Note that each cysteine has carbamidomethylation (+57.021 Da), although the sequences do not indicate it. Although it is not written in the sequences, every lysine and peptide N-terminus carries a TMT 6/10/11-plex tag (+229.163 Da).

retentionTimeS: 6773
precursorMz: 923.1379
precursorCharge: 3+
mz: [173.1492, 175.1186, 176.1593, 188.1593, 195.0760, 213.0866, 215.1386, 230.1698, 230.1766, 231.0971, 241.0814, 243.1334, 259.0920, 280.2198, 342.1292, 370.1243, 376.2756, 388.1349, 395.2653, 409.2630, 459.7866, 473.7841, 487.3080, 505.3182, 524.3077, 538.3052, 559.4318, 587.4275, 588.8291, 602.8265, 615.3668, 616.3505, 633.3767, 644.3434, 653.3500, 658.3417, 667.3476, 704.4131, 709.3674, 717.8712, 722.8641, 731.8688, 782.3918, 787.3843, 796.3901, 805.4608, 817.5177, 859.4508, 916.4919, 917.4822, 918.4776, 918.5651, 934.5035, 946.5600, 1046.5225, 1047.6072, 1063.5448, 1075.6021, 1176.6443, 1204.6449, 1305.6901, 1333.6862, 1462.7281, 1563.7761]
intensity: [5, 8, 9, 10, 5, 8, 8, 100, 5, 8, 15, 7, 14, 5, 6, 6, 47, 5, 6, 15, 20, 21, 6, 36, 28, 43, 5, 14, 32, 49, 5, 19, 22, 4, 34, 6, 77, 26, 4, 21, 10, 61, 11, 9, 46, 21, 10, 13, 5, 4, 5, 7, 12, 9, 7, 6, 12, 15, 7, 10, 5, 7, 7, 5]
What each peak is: y(1) at 376.2756; y(2) at 505.3182; y(3) at 633.3767; y(4) at 704.4131; y(5) at 805.4608; y(6) at 934.5035; y(7) at 1063.5448; b(1) at 587.4275; b(3) at 817.5177; b(3)²⁺ at 409.2630; b(4) at 946.5600; b(4)²⁺ at 473.7841; b(5) at 1075.6021; b(5)²⁺ at 538.3052; b(6) at 1204.6449; b(6)²⁺ at 602.8265; b(7) at 1333.6862; b(7)²⁺ at 667.3476; b(8) at 1462.7281; b(8)²⁺ at 731.8688; b(9)²⁺ at 796.3901; y(2)-H2O at 487.3080; y(3)-H2O at 615.3668; y(3)-NH3 at 616.3505; y(6)-H2O at 916.4919; y(6)-NH3 at 917.4822; y(7)-NH3 at 1046.5225; b(7)-H2O²⁺ at 658.3417; b(8)-H2O²⁺ at 722.8641; b(9)-H2O²⁺ at 787.3843; a(1) at 559.4318; a(4) at 918.5651; a(5) at 1047.6072; a(6) at 1176.6443; a(7) at 1305.6901; internal TE-H2O at 213.0866; internal EL-CO at 215.1386; internal TE at 231.0971; internal EE-H2O at 241.0814; internal EL at 243.1334; internal EE at 259.0920; internal EEE-H2O at 370.1243; internal EEE at 388.1349; tag ion at 230.1698
Candidate: KTEEEEEEELEETAQEK (0.99)
Monoisotopic mass: 2766.3903 Da; Mass error: +0.6 ppm; Residues the ladder does not order: T2-E3

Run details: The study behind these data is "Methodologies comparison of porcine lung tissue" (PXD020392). Source species: Sus scrofa domesticus. Sample details: material: lung tissue; tmt mix: control and hydrogen sulfide inhalation lung samples; fraction: fraction 4. Enzyme: trypsin. These are HCD spectra acquired on Orbitrap Fusion Lumos.